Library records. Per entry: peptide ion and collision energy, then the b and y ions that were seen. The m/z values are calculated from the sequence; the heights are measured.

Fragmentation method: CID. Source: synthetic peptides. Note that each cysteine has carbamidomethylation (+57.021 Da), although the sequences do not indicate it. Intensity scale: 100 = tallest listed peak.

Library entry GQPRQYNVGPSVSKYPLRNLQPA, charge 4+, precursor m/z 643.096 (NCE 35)
187.11	3	y2+
472.24	6	b8++
500.75	9	b9++
523.96	9	y14+++
542.97	2	y15+++
592.79	1	b11++
752.41	1	b20+++
785.44	23	y14++
795.09	100	b21+++
813.95	22	y15++
863.49	3	y16++
943.47	3	b8+
1000.50	2	b9+

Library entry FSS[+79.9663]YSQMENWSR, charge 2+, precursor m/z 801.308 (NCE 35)
235.11	4	b2+
262.15	20	y2+
402.11	6	b3+
411.68	7	y6++
448.23	33	y3+
519.23	5	y8++
562.27	80	y4+
565.17	11	b4+
600.76	17	y9++
652.20	18	b5+
684.26	11	y10++
691.32	77	y5+
727.77	12	y11++
780.26	12	b6+
822.36	74	y6+
911.30	5	b7+
950.41	47	y7+
1037.45	100	y8+
1040.34	10	b8+
1154.39	9	b9+
1200.51	27	y9+
1340.47	8	b10+
1367.51	7	y10+
1427.50	4	b11+
1454.54	1	y11+

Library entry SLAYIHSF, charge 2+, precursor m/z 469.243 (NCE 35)
166.09	4	y1+
201.12	35	b2+
253.12	2	y2+
272.16	14	b3+
369.18	4	y6++
386.70	9	b7++
390.18	7	y3+
425.73	2	y7++
435.22	9	b4+
503.26	20	y4+
548.31	3	b5+
666.32	27	y5+
685.37	2	b6+
737.36	100	y6+
772.40	2	b7+

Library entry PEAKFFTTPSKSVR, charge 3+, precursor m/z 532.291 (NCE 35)
175.12	4	y1+
227.10	4	b2+
245.16	2	y4++
274.19	1	y2+
288.68	4	y5++
298.14	3	b3+
337.20	76	y6++
360.69	2	b6++
361.22	13	y3+
387.73	18	y7++
411.21	4	b7++
426.23	5	b4+
438.25	9	y8++
461.74	3	b8++
489.31	52	y4+
510.26	9	b9++
511.79	53	y9++
553.78	1	b10++
573.30	8	b5+
576.35	16	y5+
585.32	7	y10++
617.83	2	b11++
649.37	1	y11++
661.34	3	b12++
673.40	100	y6+
710.88	3	b13++
720.37	12	b6+
774.45	11	y7+
821.42	17	b7+
875.49	11	y8+
922.47	24	b8+
1022.56	4	y9+

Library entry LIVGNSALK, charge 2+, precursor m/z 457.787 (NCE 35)
227.18	31	b2+
326.24	5	b3+
344.70	4	y7++
401.25	1	y8++
532.31	1	y5+
589.33	18	y6+
688.40	100	y7+
801.48	1	y8+

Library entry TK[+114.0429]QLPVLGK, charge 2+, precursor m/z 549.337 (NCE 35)
204.13	19	y2+
317.22	23	y3+
344.19	33	b2+
416.29	4	y4+
472.25	21	b3+
476.28	1	b8++
498.81	16	y8++
513.34	83	y5+
585.34	32	b4+
626.42	39	y6+
682.39	1	b5+
754.48	100	y7+
781.46	21	b6+
894.54	36	b7+
951.56	7	b8+

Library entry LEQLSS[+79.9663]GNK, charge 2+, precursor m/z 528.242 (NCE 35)
243.13	100	b2+
261.16	6	y2+
286.61	1	y5++
318.18	21	y3+
343.15	6	y6++
371.19	78	b3+
407.18	62	y7++
471.70	24	y8++
484.28	97	b4+
485.18	64	y4+
571.31	19	b5+
572.21	91	y5+
685.29	98	y6+
738.31	3	b6+
795.33	37	b7+
813.35	52	y7+
909.37	13	b8+
942.39	6	y8+

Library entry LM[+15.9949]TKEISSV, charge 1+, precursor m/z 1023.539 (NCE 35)
362.17	6	b3+
490.27	6	b4+
534.28	1	y5+
619.31	33	b5+
662.37	11	y6+
732.40	100	b6+
763.42	30	y7+
819.43	45	b7+
906.46	48	b8+
910.46	3	y8+

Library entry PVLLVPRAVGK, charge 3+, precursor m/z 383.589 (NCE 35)
197.13	11	b2+
310.21	4	b3+
314.20	3	y6++
363.73	7	y7++
420.28	13	y8++
423.30	3	b4+
476.82	100	y9++
501.83	1	b10++
526.35	24	y10++
627.39	10	y6+
726.46	2	y7+

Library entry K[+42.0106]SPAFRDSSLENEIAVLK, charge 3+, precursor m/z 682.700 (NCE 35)
258.14	7	b2+
260.20	1	y2+
359.27	1	y3+
422.72	1	b7++
430.30	2	y4+
509.75	1	b9++
543.39	3	y5+
566.29	4	b10++
573.30	1	b5+
630.81	3	b11++
672.43	1	y6+
737.40	1	y13++
752.36	3	b13++
786.47	7	y7+
808.90	2	b14++
810.93	3	y14++
844.43	4	b7+
846.45	1	y15++
893.95	4	b16++
894.98	100	y16++
915.51	5	y8+
938.49	4	y17++
950.49	2	b17++
1028.60	1	y9+

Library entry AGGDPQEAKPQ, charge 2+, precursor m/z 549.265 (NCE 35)
186.09	3	b3+
244.13	38	y2+
286.66	1	y5++
301.11	20	b4+
350.68	2	y6++
372.22	28	y3+
398.17	5	b5+
399.21	100	y7++
427.70	5	b9++
443.26	21	y4+
456.72	10	y8++
476.23	17	b10++
485.24	21	y9++
513.75	15	y10++
526.23	16	b6+
572.30	11	y5+
655.27	19	b7+
700.36	4	y6+
726.31	33	b8+
797.42	48	y7+
854.40	50	b9+
912.44	2	y8+
951.45	5	b10+

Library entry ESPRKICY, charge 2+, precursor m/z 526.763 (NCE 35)
182.08	6	y1+
217.08	3	b2+
292.15	2	y4++
342.11	40	y2+
356.21	2	b6++
418.73	62	y6++
436.23	90	b7++
455.20	6	y3+
462.24	100	y7++
470.24	3	b4+
583.29	5	y4+
598.33	9	b5+
711.41	31	b6+
739.39	1	y5+
836.44	17	y6+
871.45	4	b7+
923.48	1	y7+

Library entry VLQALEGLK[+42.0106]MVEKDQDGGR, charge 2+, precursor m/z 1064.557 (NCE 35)
341.22	8	b3+
404.19	4	y4+
412.26	9	b4+
497.80	7	b9++
502.24	2	y9++
525.34	7	b5+
532.25	48	y5+
563.32	2	b10++
612.85	4	b11++
647.27	41	y6+
652.82	3	y11++
654.38	12	b6+
677.38	1	b12++
709.36	3	y12++
711.40	14	b7+
737.87	19	y13++
741.42	4	b13++
775.37	66	y7+
798.94	4	b14++
802.39	19	y14++
824.49	23	b8+
858.93	34	y15++
862.97	4	b15++
894.45	36	y16++
904.41	79	y8+
920.48	3	b16++
948.99	2	b17++
958.48	37	y17++
977.50	11	b18++
994.59	30	b9+
1003.48	53	y9+
1015.02	14	y18++
1125.63	21	b10+
1134.52	100	y10+
1224.70	20	b11+
1304.63	80	y11+
1353.74	11	b12+
1417.71	27	y12+
1474.73	98	y13+
1481.84	2	b13+
1596.87	48	b14+
1603.77	44	y14+
1716.86	11	y15+
1724.93	6	b15+
1787.90	10	y16+
1839.95	47	b16+
1953.99	3	b18+

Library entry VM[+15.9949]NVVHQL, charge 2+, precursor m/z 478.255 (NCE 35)
247.11	24	b2+
260.16	7	y2+
355.20	13	y6++
361.15	13	b3+
397.22	51	y3+
412.71	73	b7++
428.72	27	y7++
460.22	62	b4+
496.29	60	y4+
559.29	18	b5+
595.36	13	y5+
696.35	16	b6+
709.40	100	y6+
824.41	7	b7+
856.43	4	y7+